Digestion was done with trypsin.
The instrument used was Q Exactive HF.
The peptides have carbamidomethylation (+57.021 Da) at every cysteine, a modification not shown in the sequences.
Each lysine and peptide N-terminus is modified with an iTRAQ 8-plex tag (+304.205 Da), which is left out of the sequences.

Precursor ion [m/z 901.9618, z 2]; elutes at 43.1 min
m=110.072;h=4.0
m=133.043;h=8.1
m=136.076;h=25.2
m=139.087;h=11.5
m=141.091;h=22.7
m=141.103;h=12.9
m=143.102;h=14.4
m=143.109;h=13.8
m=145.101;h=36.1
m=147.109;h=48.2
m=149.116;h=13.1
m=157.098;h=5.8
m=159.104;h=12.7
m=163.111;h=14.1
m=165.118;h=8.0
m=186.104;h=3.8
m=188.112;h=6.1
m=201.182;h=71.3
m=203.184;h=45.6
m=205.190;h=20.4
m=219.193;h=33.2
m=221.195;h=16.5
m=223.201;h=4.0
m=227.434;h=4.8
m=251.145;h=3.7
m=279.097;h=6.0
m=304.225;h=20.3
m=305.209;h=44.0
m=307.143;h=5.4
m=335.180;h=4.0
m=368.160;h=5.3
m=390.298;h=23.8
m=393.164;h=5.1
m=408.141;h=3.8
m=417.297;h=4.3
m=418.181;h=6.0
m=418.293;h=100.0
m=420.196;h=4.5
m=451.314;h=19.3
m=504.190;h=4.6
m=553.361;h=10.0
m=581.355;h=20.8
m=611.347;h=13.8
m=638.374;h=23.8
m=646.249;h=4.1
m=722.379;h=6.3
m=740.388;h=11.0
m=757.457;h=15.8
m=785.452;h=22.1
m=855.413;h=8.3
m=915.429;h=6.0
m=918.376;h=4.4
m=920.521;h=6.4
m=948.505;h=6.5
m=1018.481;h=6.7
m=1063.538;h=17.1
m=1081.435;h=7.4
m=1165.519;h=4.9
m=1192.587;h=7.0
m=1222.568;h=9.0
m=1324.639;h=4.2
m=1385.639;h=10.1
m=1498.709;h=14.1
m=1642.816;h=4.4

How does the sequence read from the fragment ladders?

With m/z 901.9618 and charge 2+, the precursor has a neutral mass of 1801.909 Da.

The y series goes from the C-terminus, and its starting value is water plus a proton (19.018):
y1 451.314: +432.296 = K(+304.21)
y2 611.347: +160.033 = C(+57.02)
y3 740.388: +129.041 = E
y4 855.413: +115.025 = D
y5 1018.481: +163.068 = Y
y7 1222.568: +204.087 = a gap, perhaps F + G
y8 1385.639: +163.071 = Y
From the last y ion up to MH+: 417.28 = L/I with the terminal +304.21

Reading from the N-terminal end, the b series starts at a proton (1.007):
b1 418.293: +417.286 = L/I with the terminal +304.21
b2 581.355: +163.062 = Y
b3 638.374: +57.019 = G
b4 785.452: +147.078 = F
b5 948.505: +163.053 = Y
b6 1063.538: +115.033 = D
b7 1192.587: +129.049 = E
From the last b ion up to MH+ less water: 592.32 = a gap, perhaps C(+57.02) + K(+304.21)

The match is IYGFYDECK (calculated mass 1801.917 Da). The steps do not tell L from I, so the letters chosen there are not shown by the ladders.

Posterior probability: 99%
Peak labels: 418.293 [b1+], 305.209 [whole tag], 136.076 [immonium Y], 390.298 [a1+], 638.374 [b3+], 785.452 [b4+], 581.355 [b2+], 451.314 [y1+], 1063.538 [b6+], 757.457 [a4+], 611.347 [y2+], 740.388 [y3+], 1385.639 [y8+], 553.361 [a2+], 1222.568 [y7+], 855.413 [y4+], 133.043 [immonium C(cam)], 1192.587 [b7+], 1018.481 [y5+], 948.505 [b5+], 920.521 [a5+], 722.379 [y3-H2O+], 368.160 [int(YGF)], 408.141 [int(YDE)]